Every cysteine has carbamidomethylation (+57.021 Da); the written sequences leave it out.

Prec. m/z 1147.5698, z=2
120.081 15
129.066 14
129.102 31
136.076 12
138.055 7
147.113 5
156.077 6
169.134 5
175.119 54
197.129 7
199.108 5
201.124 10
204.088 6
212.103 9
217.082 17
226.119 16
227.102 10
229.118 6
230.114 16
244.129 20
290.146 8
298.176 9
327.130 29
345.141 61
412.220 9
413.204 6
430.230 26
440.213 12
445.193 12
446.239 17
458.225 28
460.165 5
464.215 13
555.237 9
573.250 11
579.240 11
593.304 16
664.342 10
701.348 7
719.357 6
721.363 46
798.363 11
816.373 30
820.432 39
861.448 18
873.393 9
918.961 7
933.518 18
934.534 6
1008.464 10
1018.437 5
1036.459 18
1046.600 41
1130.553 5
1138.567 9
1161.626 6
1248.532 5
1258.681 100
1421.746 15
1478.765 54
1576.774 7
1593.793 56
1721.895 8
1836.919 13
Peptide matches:
1. GATDIDKN(deam)GYPDLIVGAFGVDR, probability 99%
Modified residues: deamidation on N8; Chemical formula: C101H156N26O35; Precursor mass error: +1.0 ppm; Protein: Integrin alpha-V (ITGAV, P06756); Observed mass: 2293.125 Da; Order taken from the database: G1-A2, G19-V20
Identified fragments: F immonium at 120.08, b2 at 129.07, Y immonium at 136.08, y1 at 175.12, int(DI-CO) at 201.12, b3-H2O at 212.10, int(TD) at 217.08, int(DI) at 229.12, b3 at 230.11, int(DK) at 244.13, y2 at 290.15, b4-H2O at 327.13, b4 at 345.14, a5 at 430.23, b5-H2O at 440.21, int(TDID) at 445.19, y4 at 446.24, b5 at 458.23, int(KN(deam)GY) at 464.22, b6-H2O at 555.24, b6 at 573.25, y5 at 593.30, y6 at 664.34, b7 at 701.35, y7 at 721.36, b8-H2O at 798.36, b8 at 816.37, y8 at 820.43, y16(2+) at 861.45, b9 at 873.39, y17(2+) at 918.96, y9 at 933.52, a10 at 1008.46, b10 at 1036.46, y10 at 1046.60, p-H2O(2+) at 1138.57, y11 at 1161.63, b12 at 1248.53, y12 at 1258.68, y13 at 1421.75, y14 at 1478.77, y15-NH3 at 1576.77, y15 at 1593.79, y16 at 1721.90, y17 at 1836.92

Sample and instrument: Derived from Homo sapiens. Recorded for this sample: strain: Panc-1; material: pancreatic ductal adenocarcinoma cells; treatment: pull-down with bait Flag-PAI-1; extract: anti-Flag immunoprecipitate. The proteins were cleaved with trypsin. The spectra come from Q Exactive Plus, and fragmentation was by HCD.